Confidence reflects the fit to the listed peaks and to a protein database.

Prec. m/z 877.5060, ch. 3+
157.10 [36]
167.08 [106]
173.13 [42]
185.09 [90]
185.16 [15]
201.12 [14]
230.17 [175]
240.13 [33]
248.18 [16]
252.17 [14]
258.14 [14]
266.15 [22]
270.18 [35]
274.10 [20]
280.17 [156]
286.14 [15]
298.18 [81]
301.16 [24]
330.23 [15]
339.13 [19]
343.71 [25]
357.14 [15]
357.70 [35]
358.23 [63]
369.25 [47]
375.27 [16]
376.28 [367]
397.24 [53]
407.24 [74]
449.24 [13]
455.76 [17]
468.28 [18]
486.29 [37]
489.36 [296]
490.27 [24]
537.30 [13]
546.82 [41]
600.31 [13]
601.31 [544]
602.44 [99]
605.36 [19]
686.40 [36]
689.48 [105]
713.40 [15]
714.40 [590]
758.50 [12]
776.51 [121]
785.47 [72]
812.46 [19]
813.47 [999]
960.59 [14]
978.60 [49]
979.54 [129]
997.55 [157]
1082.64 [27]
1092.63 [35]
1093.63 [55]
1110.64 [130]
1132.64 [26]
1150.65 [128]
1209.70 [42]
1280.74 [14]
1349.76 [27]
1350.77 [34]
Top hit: [+229.1629]-QQDIVPSLVASIGDTTSSLLK[+229.1629] (confidence 0.99)
Chemical formula: C110[13C]8H202N26[15N]2O38
Calculated mass: 2629.4944 Da
Mass error: +0.7 ppm
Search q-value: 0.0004
Protein match: Vacuolar protein sorting 13 homolog C (Vps13c, A0A8I5ZMR7)
Position in protein: 565-585
Peak identities: [(157.10, "int PS-CO"), (167.08, "int PS-H2O"), (173.13, "int SL-CO"), (185.09, "int PS"), (201.12, "int SL"), (230.17, "intact tag"), (240.13, "int VAS-H2O"), (258.14, "int VAS"), (274.10, "int GDT"), (280.17, "int PSL-H2O"), (286.14, "int IGD"), (298.18, "int PSL"), (330.23, "a1"), (358.23, "b1"), (376.28, "y1"), (397.24, "int IVPS"), (468.28, "b2-H2O"), (486.29, "b2"), (489.36, "y2"), (601.31, "b3"), (602.44, "y3"), (686.40, "a4"), (689.48, "y4"), (714.40, "b4"), (758.50, "y5-H2O"), (776.51, "y5"), (785.47, "a5"), (813.47, "b5"), (960.59, "y7-H2O"), (978.60, "y7"), (979.54, "b7-H2O"), (997.55, "b7"), (1082.64, "a8"), (1092.63, "b8-H2O"), (1093.63, "y8"), (1110.64, "b8"), (1132.64, "y9-H2O"), (1150.65, "y9"), (1209.70, "b9"), (1280.74, "b10"), (1349.76, "b11-H2O"), (1350.77, "y11")]

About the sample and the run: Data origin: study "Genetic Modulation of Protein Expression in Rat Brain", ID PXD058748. The sample under study is from Rattus norvegicus. enzyme=trypsin. Fragment spectra were generated by HCD and measured on Orbitrap Fusion.